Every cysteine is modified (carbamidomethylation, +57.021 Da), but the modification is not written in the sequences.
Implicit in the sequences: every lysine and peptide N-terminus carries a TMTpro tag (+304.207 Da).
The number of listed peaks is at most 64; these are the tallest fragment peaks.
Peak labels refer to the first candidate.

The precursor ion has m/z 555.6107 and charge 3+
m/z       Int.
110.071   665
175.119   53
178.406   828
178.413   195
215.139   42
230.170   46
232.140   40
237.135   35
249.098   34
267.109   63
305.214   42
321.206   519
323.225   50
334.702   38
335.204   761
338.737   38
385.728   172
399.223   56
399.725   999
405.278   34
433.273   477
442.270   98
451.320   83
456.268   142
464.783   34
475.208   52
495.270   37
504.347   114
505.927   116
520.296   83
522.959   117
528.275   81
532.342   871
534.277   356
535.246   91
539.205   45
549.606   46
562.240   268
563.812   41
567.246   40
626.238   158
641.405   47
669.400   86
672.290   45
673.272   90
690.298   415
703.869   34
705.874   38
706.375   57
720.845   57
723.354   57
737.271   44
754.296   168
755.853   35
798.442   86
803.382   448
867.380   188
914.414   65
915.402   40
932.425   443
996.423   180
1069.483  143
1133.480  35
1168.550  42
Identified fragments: y1 +R 175.119, y2 +G 232.140, y4 +CM[+15.9949] 539.205, y5 +S 626.238, y6 +Q 754.296, y7 +I 867.380, y8 +E 996.423, y9 +H 1133.480, y9^2 567.246, b1 +Q 433.273, b2 +V 532.342, b3 +H 669.400, b3^2 335.204, b4 +E 798.442, b4^2 399.725, b5^2 +I 456.268, b6^2 +Q 520.296, b7^2 +S 563.812, y4-64 475.208, y5-64 562.240, y6-64 690.298, y6-17 737.271, y7-64 803.382, y8-64 932.425, y9-64 1069.483, y9-64^2 535.246, y10-64 1168.550, a1 405.278, a2 504.347, a3 641.405, parent-64^3 534.277, parent-18^3 549.606, int. VH 237.135, int. HE-18 249.098, int. HE 267.109, Imm-H 110.071, whole tag 305.214
Assignment: QVHEIQSCM[+15.9949]GR [secure, 99%]
Mods: oxidation on M9
Formula: C61[13C]7H114N20[15N]2O22S2
Theoretical neutral mass: 1663.8095 Da
Precursor mass error: +0.5 ppm
Explained intensity: 72%
Backbone bonds with an ion: 9 of 10
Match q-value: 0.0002
Source protein: Golgi SNAP receptor complex member 2 (GOSR2, O14653)
Residues: 11-21
Protein's organism: Homo sapiens
Precursor neutral mass: 1663.810 Da

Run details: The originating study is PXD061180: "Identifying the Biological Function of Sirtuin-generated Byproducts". Taxon: Homo sapiens. The sample: strain: HCT116; material: cell lysate; extract: soluble fraction after 48-58 °C heat gradient; multiplexed treatments: water control, O-acetyl-ADP-ribose, ADP-ribose, nicotinamide, NAD, AMP (1 mM each). Cleavage enzyme: trypsin. The instrument in this experiment was Orbitrap Fusion Lumos; ions were fragmented by HCD.